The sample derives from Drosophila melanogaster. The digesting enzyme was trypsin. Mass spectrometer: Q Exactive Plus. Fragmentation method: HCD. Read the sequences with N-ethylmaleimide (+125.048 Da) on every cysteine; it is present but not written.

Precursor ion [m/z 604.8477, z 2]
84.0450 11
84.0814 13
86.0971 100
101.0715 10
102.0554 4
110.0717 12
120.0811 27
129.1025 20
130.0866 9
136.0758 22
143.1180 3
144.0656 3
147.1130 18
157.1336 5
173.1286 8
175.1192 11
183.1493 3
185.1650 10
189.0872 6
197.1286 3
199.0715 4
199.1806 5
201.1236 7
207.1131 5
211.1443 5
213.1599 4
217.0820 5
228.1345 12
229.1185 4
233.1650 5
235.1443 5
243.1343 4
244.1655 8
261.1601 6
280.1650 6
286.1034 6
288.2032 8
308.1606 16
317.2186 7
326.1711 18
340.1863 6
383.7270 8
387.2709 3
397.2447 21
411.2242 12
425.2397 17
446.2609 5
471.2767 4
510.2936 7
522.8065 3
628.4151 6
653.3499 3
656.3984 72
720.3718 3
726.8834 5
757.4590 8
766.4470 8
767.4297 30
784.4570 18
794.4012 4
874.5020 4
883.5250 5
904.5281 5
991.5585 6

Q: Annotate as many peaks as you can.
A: 84.05 = a1 | 84.08 = imm. K-NH3 | 86.10 = imm. L/I | 101.07 = imm. Q | 102.06 = imm. E | 129.10 = y1-H2O | 130.09 = y1-NH3 | 147.11 = y1 | 183.15 = PL-CO internal | 185.17 = LV-CO internal | 211.14 = PL internal | 213.16 = LV internal | 228.13 = VQ internal | 243.13 = LE internal | 308.16 = b3-H2O | 317.22 = y3 | 326.17 = b3 | 340.19 = PLE internal | 383.73 = y7-H2O^2 | 397.24 = a4 | 411.22 = PLEA internal | 425.24 = b4 | 446.26 = y4 | 510.29 = PLEAV internal | 656.40 = y6 | 766.45 = y7-H2O | 767.43 = y7-NH3 | 784.46 = y7 | 883.53 = y8

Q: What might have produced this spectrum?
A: [-17.0265]-QTLVQPLEAVK
Conf.: 0.99
Probable co-eluting peptide: DTSFEQLVLR, charge 2, m/z 604.32; its peaks: 175.12 = y1 | 217.08 = b2 | 288.20 = y2 | 387.27 = y3 | 628.42 = y5 | 757.46 = y6 | 904.53 = y7 | 991.56 = y8